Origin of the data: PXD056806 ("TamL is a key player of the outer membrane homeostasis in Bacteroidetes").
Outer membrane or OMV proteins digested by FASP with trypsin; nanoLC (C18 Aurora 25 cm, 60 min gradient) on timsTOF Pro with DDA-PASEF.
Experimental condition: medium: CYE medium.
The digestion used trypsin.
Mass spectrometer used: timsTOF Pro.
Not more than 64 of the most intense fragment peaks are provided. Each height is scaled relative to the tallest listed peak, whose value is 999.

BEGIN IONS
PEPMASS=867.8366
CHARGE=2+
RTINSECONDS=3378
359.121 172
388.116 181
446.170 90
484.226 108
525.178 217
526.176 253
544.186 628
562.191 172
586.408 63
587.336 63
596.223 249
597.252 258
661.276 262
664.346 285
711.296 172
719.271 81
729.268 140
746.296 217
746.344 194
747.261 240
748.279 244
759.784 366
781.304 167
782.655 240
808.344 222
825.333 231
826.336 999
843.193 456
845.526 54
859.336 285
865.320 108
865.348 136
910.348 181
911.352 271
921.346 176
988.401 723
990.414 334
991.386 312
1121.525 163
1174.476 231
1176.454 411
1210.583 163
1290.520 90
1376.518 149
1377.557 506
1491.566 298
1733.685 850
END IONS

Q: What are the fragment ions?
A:
597.252  y5+
711.296  y6+
825.333  y8+
988.401  y9+
1174.476  y10+
1376.518  y12+
1491.566  y13+
746.296  y13++
446.170  b4+
747.261  b6+
910.348  b7+
729.268  b6-H2O+
859.336  precursor-NH3++

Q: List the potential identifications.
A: GWDSN[Deamidated]WYGGNDYGDK
Confidence: confident, 99%

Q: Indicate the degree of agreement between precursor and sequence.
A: -0.4 ppm, based on a calculated m/z of 867.8370.

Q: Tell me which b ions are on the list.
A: b4, b6 and b7.

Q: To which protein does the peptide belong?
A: Small ribosomal subunit protein uS3 (rpsC, A5FMZ4), residues 17 to 31.